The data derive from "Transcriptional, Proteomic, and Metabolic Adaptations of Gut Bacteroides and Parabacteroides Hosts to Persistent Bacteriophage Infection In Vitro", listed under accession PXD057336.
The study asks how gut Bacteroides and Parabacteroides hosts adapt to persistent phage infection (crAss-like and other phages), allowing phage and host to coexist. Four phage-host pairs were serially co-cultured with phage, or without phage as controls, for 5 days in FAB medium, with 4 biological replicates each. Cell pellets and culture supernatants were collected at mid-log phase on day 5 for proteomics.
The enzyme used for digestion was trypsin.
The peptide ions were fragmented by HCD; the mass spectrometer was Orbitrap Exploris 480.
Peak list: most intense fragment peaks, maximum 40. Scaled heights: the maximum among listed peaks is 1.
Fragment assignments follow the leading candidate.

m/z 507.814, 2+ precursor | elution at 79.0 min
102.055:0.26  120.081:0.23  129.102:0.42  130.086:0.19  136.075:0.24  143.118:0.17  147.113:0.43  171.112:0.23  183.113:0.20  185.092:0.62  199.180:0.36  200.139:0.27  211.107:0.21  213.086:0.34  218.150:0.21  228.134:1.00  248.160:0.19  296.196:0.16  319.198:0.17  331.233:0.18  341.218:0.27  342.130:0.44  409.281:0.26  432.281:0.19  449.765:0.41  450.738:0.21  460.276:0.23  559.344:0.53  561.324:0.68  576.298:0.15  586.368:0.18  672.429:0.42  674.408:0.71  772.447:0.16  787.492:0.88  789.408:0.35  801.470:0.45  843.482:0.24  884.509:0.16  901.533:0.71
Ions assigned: {"Imm-E": 102.055, "y1-H2O": 129.102, "y1-NH3": 130.086, "y1": 147.113, "a2": 200.139, "b2-NH3": 211.107, "b2": 228.134, "y2": 248.160, "y3": 319.198, "b3": 341.218, "y4": 432.281, "y5": 561.324, "y6": 674.408, "y7": 787.492, "y8-NH3": 884.509, "y8": 901.533}
Sequence: INLIELATK
Probability correct: 0.99
Other possibilities: none
Modifications: none; Calculated monoisotopic mass: 1013.6121 Da; Explained intensity: 49%; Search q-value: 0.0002; Precursor neutral mass: 1013.613 Da; Order not shown by the fragments: none